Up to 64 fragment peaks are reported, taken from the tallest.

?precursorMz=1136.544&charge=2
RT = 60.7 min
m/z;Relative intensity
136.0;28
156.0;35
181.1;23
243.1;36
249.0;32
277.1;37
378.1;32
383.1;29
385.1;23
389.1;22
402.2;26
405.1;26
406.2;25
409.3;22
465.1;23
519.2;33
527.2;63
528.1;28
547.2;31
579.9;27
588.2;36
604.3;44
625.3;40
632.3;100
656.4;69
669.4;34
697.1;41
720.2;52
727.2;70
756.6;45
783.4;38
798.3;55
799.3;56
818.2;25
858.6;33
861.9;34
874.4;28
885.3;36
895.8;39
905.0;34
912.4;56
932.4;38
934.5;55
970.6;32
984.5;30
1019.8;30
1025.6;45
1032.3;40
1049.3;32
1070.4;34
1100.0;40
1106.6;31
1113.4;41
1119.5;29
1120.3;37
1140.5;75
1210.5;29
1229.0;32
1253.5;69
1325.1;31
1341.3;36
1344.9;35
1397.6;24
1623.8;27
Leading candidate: IYQNIQDGSLDLNAAESGVQH (99%)
PTMs: none | Calculated monoisotopic mass: 2271.0768 Da | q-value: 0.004 | Observed mass: 2271.073 Da
Identified fragments: {"156.0": "y1", "383.1": "y3", "527.2": "y5", "656.4": "y6", "727.2": "y7", "798.3": "y8", "912.4": "y9", "1025.6": "y10", "1140.5": "y11", "1253.5": "y12", "1397.6": "y14", "934.5": "y18++", "277.1": "b2", "405.1": "b3", "519.2": "b4", "632.3": "b5", "932.4": "b8", "249.0": "a2", "604.3": "a5", "136.0": "imm(Y)", "528.1": "y5 13C"}

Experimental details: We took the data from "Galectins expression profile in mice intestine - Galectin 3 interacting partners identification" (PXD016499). Sampled organism(s): Mus musculus. Peptides were produced with trypsin as the protease. Fragment ions were generated by HCD. Fragment tolerance: 0.5 m/z.